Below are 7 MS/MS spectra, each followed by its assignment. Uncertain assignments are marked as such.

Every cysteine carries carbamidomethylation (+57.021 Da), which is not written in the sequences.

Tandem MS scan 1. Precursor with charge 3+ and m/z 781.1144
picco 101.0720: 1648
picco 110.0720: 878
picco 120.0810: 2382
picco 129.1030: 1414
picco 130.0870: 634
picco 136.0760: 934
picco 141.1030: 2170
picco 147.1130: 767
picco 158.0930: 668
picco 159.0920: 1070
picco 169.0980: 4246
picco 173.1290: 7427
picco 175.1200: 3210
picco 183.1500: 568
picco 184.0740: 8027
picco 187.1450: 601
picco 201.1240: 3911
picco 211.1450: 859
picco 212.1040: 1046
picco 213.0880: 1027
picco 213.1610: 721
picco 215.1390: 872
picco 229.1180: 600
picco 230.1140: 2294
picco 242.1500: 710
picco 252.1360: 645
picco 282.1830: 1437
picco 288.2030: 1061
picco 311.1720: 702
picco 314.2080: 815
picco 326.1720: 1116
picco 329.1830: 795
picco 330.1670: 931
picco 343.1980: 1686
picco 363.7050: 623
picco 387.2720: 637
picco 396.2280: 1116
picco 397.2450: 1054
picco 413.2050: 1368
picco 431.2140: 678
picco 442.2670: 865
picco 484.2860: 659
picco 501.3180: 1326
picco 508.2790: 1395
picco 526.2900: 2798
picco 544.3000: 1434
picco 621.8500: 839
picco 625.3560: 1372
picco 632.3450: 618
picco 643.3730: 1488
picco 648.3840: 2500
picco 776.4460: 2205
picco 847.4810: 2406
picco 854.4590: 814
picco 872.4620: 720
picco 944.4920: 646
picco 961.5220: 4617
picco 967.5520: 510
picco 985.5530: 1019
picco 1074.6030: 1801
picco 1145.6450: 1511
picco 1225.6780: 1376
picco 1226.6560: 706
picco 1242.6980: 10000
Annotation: 175.12 is y1 +R | 288.20 is y2 +I | 387.27 is y3 +V | 501.32 is y4 +N | 648.38 is y5 +F | 776.45 is y6 +Q | 847.48 is y7 +A | 961.52 is y8 +N | 1074.60 is y9 +L | 1145.65 is y10 +A | 1242.70 is y11 +P | 621.85 is y11^2+ | 201.12 is b2 +TV | 330.17 is b3 +E | 431.21 is b4 +T | 544.30 is b5 +L | 643.37 is b6 +V | 985.55 is b9 +TQL | 158.09 is y1-NH3 | 484.29 is y4-NH3 | 944.49 is y8-NH3 | 1225.68 is y11-NH3 | 413.21 is b4-H2O | 526.29 is b5-H2O | 625.36 is b6-H2O | 854.46 is b8-H2O | 967.55 is b9-H2O | 173.13 is a2 | 141.10 is internal PA-CO | 169.10 is internal PA | 183.15 is internal LP-CO | 187.15 is internal TL-CO | 211.15 is internal LP | 212.10 is internal TQ-H2O | 213.16 is internal LV | 215.14 is internal TL | 229.12 is internal VE | 230.11 is internal TQ | 242.15 is internal QL | 282.18 is internal LPA | 311.17 is internal VTQ-H2O | 314.21 is internal TLV | 329.18 is internal VTQ | 343.20 is internal TQL | 396.23 is internal PALN | 442.27 is internal LVTQ | 101.07 is imm Q | 120.08 is imm F
Ranking:
* TVETLVTQLLPALNAQFNVIR selected as M+1 - 0.99
From protein: Aspartyl-tRNA synthetase (NCU02585, Q7SHN3)

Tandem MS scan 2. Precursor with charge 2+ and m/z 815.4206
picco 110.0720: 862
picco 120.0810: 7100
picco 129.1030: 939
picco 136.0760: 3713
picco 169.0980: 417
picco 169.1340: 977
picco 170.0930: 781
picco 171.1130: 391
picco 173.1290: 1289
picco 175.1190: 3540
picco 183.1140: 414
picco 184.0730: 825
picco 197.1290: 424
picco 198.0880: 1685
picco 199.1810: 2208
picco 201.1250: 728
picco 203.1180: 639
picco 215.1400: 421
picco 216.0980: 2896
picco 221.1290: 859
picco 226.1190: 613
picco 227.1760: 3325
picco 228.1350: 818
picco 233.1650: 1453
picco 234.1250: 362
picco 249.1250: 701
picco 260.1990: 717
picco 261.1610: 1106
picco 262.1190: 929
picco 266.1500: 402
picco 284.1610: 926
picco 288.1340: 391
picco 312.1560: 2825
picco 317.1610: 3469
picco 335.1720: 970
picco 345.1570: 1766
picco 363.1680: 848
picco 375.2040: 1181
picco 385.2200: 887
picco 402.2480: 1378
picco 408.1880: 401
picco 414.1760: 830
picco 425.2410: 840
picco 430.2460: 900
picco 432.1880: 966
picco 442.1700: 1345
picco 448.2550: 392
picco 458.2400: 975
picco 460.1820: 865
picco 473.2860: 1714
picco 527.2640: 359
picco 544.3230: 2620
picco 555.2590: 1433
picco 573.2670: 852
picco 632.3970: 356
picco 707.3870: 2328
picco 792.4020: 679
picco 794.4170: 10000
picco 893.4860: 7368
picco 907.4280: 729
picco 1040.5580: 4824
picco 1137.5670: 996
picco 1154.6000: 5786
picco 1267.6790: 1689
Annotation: 175.12 is y1 +R | 402.25 is y4 +GAV | 473.29 is y5 +A | 544.32 is y6 +A | 707.39 is y7 +Y | 794.42 is y8 +S | 893.49 is y9 +V | 1040.56 is y10 +F | 1154.60 is y11 +N | 1267.68 is y12 +L | 216.10 is b3 +GGT | 363.17 is b4 +F | 385.22 is y4-NH3 | 1137.57 is y11-NH3 | 198.09 is b3-H2O | 345.16 is b4-H2O | 458.24 is b5-H2O | 573.27 is b6-NH3 | 335.17 is a4 | 171.11 is internal AV | 221.13 is internal TF-CO | 228.14 is internal LN | 233.17 is internal FL-CO | 234.13 is internal NF-CO | 249.13 is internal TF | 261.16 is internal FL | 262.12 is internal NF | 375.20 is internal FLN | 120.08 is imm F | 136.08 is imm Y
Ranking:
* GGTFLNFVSYAAGAVR - 0.99
From protein: Transketolase (NCU01328, F5HDV2)

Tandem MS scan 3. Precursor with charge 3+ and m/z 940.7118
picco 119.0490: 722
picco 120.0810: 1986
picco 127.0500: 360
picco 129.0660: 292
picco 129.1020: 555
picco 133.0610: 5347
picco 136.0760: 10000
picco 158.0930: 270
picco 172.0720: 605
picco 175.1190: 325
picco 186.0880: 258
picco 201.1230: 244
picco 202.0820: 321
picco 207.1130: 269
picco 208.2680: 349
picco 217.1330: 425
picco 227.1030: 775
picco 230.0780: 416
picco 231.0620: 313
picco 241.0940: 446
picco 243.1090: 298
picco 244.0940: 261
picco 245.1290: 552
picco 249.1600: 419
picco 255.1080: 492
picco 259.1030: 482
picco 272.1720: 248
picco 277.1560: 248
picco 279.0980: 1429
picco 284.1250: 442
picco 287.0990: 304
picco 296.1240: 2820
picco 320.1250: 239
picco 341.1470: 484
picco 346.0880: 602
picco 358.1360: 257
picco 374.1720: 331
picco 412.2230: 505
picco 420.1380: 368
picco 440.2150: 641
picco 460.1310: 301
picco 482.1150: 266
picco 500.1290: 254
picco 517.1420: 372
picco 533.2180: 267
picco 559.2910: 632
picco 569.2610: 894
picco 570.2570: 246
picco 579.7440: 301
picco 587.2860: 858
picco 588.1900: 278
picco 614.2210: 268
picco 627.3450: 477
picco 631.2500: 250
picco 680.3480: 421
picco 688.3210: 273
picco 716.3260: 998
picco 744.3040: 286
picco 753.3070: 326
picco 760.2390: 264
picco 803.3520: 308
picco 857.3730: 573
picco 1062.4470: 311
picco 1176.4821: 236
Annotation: 133.06 is y1 +N | 296.12 is y2 +Y | 245.13 is b2 +FP | 374.17 is b3 +E | 587.29 is b6 +GGV | 716.33 is b7 +E | 803.35 is b8 +S | 1062.45 is b11 +SGN[+0.9840] | 1176.48 is b13 +GG | 279.10 is y2-NH3 | 217.13 is a2 | 559.29 is a6 | 129.07 is internal GA | 172.07 is internal GN | 186.09 is internal GGA | 202.08 is internal NS | 227.10 is internal PE | 230.08 is internal ND | 231.06 is internal DD | 241.09 is internal GNS-H2O | 243.11 is internal AGN | 244.09 is internal EGG | 249.16 is internal LY-CO | 259.10 is internal GNS | 277.16 is internal LY | 284.13 is internal PEG | 287.10 is internal GND | 320.13 is internal FGD | 341.15 is internal PEGG | 346.09 is internal DDD | 358.14 is internal DAGN | 440.22 is internal PEGGV | 460.13 is internal NDDD | 569.26 is internal PEGGVE | 120.08 is imm F | 136.08 is imm Y
Ranking:
* FPEGGVESSGN[+0.9840]GGAGNSFGDAGNDDDLYN - 0.85
* other - 0.15
From protein: Cell division control protein Cdc48 (NCU00018, U9W4Q2)

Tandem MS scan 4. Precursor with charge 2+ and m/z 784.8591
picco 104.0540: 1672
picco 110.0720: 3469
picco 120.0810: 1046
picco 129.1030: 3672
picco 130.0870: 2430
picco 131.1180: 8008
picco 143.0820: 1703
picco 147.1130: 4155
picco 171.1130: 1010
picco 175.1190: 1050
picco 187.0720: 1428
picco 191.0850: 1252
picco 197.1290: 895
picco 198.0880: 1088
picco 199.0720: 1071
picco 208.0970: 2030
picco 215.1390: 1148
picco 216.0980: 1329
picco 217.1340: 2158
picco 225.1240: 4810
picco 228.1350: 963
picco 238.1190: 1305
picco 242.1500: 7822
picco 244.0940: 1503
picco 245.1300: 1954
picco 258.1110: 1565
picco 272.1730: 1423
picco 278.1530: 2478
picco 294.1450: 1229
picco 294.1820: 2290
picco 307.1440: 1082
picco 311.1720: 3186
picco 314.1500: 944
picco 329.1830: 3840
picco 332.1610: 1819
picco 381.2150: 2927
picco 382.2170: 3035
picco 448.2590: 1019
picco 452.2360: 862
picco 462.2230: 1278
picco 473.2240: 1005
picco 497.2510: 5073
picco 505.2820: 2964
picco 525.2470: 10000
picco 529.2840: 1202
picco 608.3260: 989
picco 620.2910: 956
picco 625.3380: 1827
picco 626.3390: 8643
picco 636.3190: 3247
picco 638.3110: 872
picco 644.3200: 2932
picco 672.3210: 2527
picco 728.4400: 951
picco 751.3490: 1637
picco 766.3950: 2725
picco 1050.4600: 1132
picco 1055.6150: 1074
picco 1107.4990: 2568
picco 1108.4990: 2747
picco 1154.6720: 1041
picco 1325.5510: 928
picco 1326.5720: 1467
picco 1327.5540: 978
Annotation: 147.11 is y1 +K | 278.15 is y2 +M | 448.26 is y4 +GL | 505.28 is y5 +G | 636.32 is y6 +M | 751.35 is y7 +D | 1050.46 is y11 | 1107.50 is y12 +G | 1325.55 is y14 +SM | 242.15 is b2 +LQ | 329.18 is b3 +S | 129.10 is y1-H2O | 130.09 is y1-NH3 | 225.12 is b2-NH3 | 311.17 is b3-H2O | 228.14 is internal GGL | 104.05 is imm M | 1108.50 is y12 isotope
Ranking:
* LQSMGGGGQDMGGLMK selected as M+2 - 0.99
From protein: Signal recognition particle 54 kDa protein (NCU09696, Q1K6J6)

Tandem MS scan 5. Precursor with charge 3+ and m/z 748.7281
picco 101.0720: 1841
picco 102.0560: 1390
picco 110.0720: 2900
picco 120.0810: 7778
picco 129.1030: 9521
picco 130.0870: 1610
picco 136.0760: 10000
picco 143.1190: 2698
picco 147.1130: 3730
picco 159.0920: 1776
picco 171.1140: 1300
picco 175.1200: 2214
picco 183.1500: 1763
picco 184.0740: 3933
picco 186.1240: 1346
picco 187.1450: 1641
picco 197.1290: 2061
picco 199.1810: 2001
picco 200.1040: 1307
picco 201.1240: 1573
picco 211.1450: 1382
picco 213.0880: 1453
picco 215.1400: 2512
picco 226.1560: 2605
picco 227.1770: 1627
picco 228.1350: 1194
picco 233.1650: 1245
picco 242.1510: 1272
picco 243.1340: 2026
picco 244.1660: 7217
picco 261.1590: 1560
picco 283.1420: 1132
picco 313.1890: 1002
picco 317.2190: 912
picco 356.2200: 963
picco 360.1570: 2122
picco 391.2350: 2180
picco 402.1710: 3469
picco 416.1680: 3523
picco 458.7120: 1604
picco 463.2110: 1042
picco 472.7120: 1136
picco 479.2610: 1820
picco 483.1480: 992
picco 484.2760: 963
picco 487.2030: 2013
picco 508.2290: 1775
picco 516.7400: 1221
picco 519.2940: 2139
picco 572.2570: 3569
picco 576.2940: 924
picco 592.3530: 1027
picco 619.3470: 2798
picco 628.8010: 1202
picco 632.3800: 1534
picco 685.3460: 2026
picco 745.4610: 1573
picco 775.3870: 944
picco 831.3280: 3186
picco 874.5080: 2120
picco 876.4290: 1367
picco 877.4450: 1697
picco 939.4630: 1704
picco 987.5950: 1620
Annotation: 147.11 is y1 +K | 244.17 is y2 +P | 391.24 is y3 +F | 519.29 is y5 +GA | 632.38 is y6 +L | 745.46 is y7 +L | 874.51 is y8 +E | 987.60 is y9 +I | 831.33 is b7 | 416.17 is b7^2+ | 472.71 is b8^2+ +I | 508.23 is b9^2+ +A | 572.26 is b10^2+ +Q | 628.80 is b11^2+ +I | 685.35 is b12^2+ +I | 129.10 is y1-H2O | 130.09 is y1-NH3 | 226.16 is y2-H2O | 143.12 is internal LG-CO | 171.11 is internal LG | 186.12 is internal GK | 199.18 is internal II-CO | 200.10 is internal AQ | 215.14 is internal IE-CO | 227.18 is internal II | 242.15 is internal QI | 243.13 is internal IE | 313.19 is internal IAQ | 356.22 is internal IIE | 483.15 is internal DDDH | 484.28 is internal QIIE | 101.07 is imm Q | 102.06 is imm E | 110.07 is imm H | 120.08 is imm F | 136.08 is imm Y
Ranking:
* YGKDDDHIAQIIELLGAFPK selected as M+1 - 0.99
From protein: non-specific serine/threonine protein kinase (NCU09202, V5IR68)

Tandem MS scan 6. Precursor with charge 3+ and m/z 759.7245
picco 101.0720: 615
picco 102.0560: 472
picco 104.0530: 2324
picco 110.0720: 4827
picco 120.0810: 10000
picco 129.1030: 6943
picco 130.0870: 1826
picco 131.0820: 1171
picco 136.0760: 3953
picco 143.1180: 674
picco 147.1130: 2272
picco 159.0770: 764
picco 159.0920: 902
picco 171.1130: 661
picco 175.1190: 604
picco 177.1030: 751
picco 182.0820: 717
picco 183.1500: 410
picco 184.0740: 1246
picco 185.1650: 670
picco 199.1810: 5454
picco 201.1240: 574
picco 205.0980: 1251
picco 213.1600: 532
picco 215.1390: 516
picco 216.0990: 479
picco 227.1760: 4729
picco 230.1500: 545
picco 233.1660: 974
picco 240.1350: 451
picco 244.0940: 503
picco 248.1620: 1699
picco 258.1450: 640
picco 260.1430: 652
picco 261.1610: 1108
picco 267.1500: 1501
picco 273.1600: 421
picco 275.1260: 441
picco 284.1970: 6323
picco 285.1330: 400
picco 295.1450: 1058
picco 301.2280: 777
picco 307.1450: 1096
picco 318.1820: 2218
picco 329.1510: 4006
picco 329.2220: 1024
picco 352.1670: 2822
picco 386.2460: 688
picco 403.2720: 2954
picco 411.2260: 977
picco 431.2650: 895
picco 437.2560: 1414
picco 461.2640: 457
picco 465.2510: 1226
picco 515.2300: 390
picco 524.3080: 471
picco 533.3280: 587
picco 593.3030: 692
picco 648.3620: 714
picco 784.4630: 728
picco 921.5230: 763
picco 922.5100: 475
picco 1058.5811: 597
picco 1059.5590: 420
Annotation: 147.11 is y1 +K | 248.16 is y2 +T | 411.23 is y3 +Y | 524.31 is y4 +L | 784.46 is y6 +FL | 921.52 is y7 +H | 461.26 is y7^2+ | 1058.58 is y8 +H | 1059.56 is y17^2+ | 159.08 is b2 +SA | 129.10 is y1-H2O | 130.09 is y1-NH3 | 230.15 is y2-H2O | 131.08 is a2 | 102.06 is imm E | 104.05 is imm M | 110.07 is imm H | 120.08 is imm F | 136.08 is imm Y
Ranking:
* SAMKENMEALIHHFLLYTK selected as M+1 - 0.90
From protein: NADH-ubiquinone oxidoreductase 49 kDa subunit, mitochondrial (nuo-49, P22142)

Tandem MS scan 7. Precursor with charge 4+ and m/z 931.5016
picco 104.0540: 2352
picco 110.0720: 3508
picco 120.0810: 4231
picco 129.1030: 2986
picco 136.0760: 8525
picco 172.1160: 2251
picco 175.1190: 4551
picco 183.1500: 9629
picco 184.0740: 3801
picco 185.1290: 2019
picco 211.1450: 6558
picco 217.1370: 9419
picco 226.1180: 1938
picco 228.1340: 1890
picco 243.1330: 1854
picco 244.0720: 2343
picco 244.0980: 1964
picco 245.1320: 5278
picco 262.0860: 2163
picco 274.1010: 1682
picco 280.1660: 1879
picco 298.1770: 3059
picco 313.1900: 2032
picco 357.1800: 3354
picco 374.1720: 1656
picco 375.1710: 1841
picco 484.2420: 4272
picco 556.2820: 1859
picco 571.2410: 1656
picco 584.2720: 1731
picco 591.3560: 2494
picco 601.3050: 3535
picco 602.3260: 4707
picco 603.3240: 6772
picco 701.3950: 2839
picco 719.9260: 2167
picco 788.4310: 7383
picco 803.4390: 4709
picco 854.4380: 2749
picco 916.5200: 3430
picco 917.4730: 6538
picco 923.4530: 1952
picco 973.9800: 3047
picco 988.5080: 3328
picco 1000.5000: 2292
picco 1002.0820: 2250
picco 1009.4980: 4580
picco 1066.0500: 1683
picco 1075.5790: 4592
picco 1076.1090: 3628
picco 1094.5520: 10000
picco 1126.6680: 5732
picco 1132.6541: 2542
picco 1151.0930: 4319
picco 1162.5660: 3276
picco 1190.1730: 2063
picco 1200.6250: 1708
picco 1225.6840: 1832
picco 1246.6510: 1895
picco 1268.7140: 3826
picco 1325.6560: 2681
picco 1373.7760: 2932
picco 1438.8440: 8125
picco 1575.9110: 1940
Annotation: 175.12 is y1 +R | 603.32 is y6 | 803.44 is y8 +TV | 916.52 is y9 +L | 1126.67 is y11 +PL | 1438.84 is y14 +PSK | 719.93 is y14^2+ | 1575.91 is y15 +H | 1002.08 is y19^2+ | 1268.71 is y24^2+ | 1373.78 is y26^2+ +PL | 245.13 is b2 +ML | 374.17 is b3 +E | 601.31 is b5 +NL | 584.27 is b5-NH3 | 1325.66 is b12-H2O | 217.14 is a2 | 280.17 is internal PLS-H2O | 298.18 is internal PLS | 313.19 is internal PSK | 357.18 is internal LEN | 375.17 is internal LCT | 484.24 is internal PLSAD | 104.05 is imm M | 110.07 is imm H | 120.08 is imm F
Ranking:
* MLENLCTLPLSADLFTQVVHPSKPLLTVGLSNGR selected as M+2 - 0.75
* MLENLCTLPLSADLFTQ[+0.9840]VVHPSKPLLTVGLSNGR selected as M+1 - 0.10
The extra dalton could be deamidation or an isotope peak.
From protein: WD repeat-containing protein jip5 (jip5, Q7S4F7)

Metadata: The material is from Neurospora crassa. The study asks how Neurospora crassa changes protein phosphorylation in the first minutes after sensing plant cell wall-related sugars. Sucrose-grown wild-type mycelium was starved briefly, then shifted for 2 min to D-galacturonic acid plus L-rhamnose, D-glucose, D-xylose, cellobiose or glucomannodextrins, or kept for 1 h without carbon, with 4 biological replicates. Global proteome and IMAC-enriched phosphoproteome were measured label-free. Protease for the digest: trypsin. Instrument for these spectra: Q Exactive.